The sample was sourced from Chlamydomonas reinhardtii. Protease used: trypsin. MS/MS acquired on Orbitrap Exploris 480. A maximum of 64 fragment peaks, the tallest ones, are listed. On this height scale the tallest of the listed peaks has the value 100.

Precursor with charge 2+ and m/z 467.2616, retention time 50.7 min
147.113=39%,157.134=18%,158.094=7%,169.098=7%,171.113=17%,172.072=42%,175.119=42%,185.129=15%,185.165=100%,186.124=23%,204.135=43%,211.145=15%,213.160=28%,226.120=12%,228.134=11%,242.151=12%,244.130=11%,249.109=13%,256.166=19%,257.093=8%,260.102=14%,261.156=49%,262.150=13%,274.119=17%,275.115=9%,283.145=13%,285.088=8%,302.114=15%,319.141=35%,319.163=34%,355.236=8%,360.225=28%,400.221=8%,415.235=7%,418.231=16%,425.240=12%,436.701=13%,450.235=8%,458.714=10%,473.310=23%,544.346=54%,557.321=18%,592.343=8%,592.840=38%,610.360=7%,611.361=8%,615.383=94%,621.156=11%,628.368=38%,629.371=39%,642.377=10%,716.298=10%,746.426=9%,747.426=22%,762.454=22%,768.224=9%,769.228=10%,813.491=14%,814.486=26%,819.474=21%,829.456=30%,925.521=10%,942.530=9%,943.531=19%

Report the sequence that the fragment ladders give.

From precursor m/z 467.2616 and charge 2+, the neutral mass comes to 932.509 Da.

The y series goes from the C-terminus, and its starting value is water plus a proton (19.018):
y1 147.113: +128.095 = K
y2 261.156: +114.043 = N
y3 360.225: +99.069 = V
y4 473.310: +113.085 = L/I
y5 544.346: +71.036 = A
y6 615.383: +71.037 = A
y7 762.454: +147.071 = F
y8 819.474: +57.020 = G
The whole peptide (MH+) lies 114.04 above the last y ion, matching N

From the N-terminus, the b series, with one proton (1.007) as its origin:
b2 172.072: +171.065 = maybe G + N; order not shown
b3 319.141: +147.069 = F

Peptide matched to the spectrum: NGFAALVNK, computed mass 932.508 Da. Note that the steps do not separate L from I.

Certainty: high, 99%
Fragment annotation:
147.113 → y1
172.072 → b2
244.130 → y2-NH3
256.166 → int AAL
261.156 → y2
302.114 → b3-NH3
319.141 → b3
355.236 → int AALV
360.225 → y3
473.310 → y4
544.346 → y5
615.383 → y6
762.454 → y7
819.474 → y8
Likely co-fragmented peptide: IVAGLEGKPLVDGK, 3+, precursor 465.95. Ions: y2 204.135, b2 213.160, y3 319.163, y4 418.231, y6 628.368, y8 813.491, y9 942.530